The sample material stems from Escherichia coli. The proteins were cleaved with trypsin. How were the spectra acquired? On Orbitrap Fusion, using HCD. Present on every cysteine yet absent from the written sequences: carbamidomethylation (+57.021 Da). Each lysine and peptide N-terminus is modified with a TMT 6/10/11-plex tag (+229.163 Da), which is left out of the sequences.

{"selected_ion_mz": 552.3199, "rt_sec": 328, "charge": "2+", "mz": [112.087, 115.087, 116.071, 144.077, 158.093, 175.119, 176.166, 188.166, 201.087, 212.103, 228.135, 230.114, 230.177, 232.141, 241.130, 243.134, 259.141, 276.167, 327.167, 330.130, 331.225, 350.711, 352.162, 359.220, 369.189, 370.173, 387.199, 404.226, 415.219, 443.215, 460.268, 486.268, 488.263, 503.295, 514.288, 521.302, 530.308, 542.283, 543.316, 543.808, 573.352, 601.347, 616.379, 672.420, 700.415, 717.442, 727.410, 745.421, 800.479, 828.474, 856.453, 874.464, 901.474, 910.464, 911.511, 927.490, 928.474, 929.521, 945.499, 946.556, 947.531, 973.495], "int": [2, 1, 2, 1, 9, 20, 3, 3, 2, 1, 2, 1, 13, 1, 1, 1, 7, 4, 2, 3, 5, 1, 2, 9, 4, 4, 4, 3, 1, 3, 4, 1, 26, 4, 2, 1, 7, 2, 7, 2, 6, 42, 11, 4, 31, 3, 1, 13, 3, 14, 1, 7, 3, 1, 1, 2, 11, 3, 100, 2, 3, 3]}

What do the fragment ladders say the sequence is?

Precursor m/z 552.3199, charge 2+, neutral mass 1102.625 Da.

From the C-terminus, the y series, with water plus one proton (19.018) as its origin:
y1 175.119: +156.101 = R
y2 276.167: +101.048 = T
y3 404.226: +128.059 = Q
y4 503.295: +99.069 = V
y5 616.379: +113.084 = L/I
y6 745.421: +129.042 = E
MH+ exceeds the last y ion by 358.21, corresponding to E with the terminal +229.16

b series, reading in from the N-terminus, initial value a proton (1.007):
b1 359.220: +358.213 = E with the terminal +229.16
b2 488.263: +129.043 = E
b3 601.347: +113.084 = L/I
b4 700.415: +99.068 = V
b5 828.474: +128.059 = Q
b6 929.521: +101.047 = T
Last b -> MH+ - H2O (whole peptide): 156.10 = R

The peptide EELVQTR is the match, with a theoretical mass of 1102.619 Da. The ladders do not distinguish L from I.

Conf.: secure
Interpreted peaks:
- y1 +R, 175.119
- y2 +T, 276.167
- y3 +Q, 404.226
- y4 +V, 503.295
- y5 +L, 616.379
- y6 +E, 745.421
- b1 +E, 359.220
- b2 +E, 488.263
- b3 +L, 601.347
- b4 +V, 700.415
- b5 +Q, 828.474
- b6 +T, 929.521
- y1-NH3, 158.093
- y2-NH3, 259.141
- y3-NH3, 387.199
- y4-NH3, 486.268
- y6-H2O, 727.410
- b6-H2O, 911.511
- a2, 460.268
- a3, 573.352
- a4, 672.420
- a5, 800.479
- prec-H2O²⁺, 543.316
- prec-NH3²⁺, 543.808
- QT-H2O internal, 212.103
- VQ internal, 228.135
- QT internal, 230.114
- EL internal, 243.134
- imm(R-NH3), 112.087